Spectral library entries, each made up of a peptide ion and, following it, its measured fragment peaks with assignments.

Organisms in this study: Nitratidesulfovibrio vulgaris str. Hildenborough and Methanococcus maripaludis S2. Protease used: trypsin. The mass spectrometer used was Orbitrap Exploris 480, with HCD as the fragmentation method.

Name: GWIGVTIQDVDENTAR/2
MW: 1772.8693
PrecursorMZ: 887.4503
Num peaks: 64
116.390 23
120.081 26
129.103 63
130.066 40
132.081 67
140.185 30
159.092 75 immonium W
171.114 41 int IG
175.120 76 y(1)
187.088 43
187.145 34 int TI-CO
201.125 24 int VT
215.140 28 int TI
216.114 160 a(2)
240.135 64 int GVT-H2O
244.109 853 b(2)
246.157 33 y(2)
258.146 74 int GVT
272.178 29
298.157 76
301.131 40
312.172 55
347.207 34 y(3)
353.220 90
357.194 168 b(3)
358.202 27
371.232 62 int IGVT
372.202 62
386.220 72 a(4)
400.200 93
411.242 80
414.216 343 b(4)
458.233 22
461.250 93 y(4)
468.260 44
485.290 175 a(5)
497.252 56
513.285 112 b(5)
515.257 35
524.236 26 y(9)++
586.341 48 a(6)
590.292 205 y(5)
596.319 70 b(6)-H2O
610.338 51
614.332 85 b(6)
705.319 214 y(6)
709.406 62 b(7)-H2O
757.390 29
804.388 243 y(7)
870.456 26
919.416 382 y(8)
1029.470 79 y(9)-H2O
1030.452 161 y(9)-NH3
1047.475 680 y(9)
1160.560 411 y(10)
1217.581 27
1243.590 27 y(11)-H2O
1244.586 56 y(11)-NH3
1261.608 999 y(11)
1360.681 115 y(12)
1399.709 25
1400.675 37 y(13)-NH3
1417.701 481 y(13)
1530.778 53 y(14)
Confidence: 99%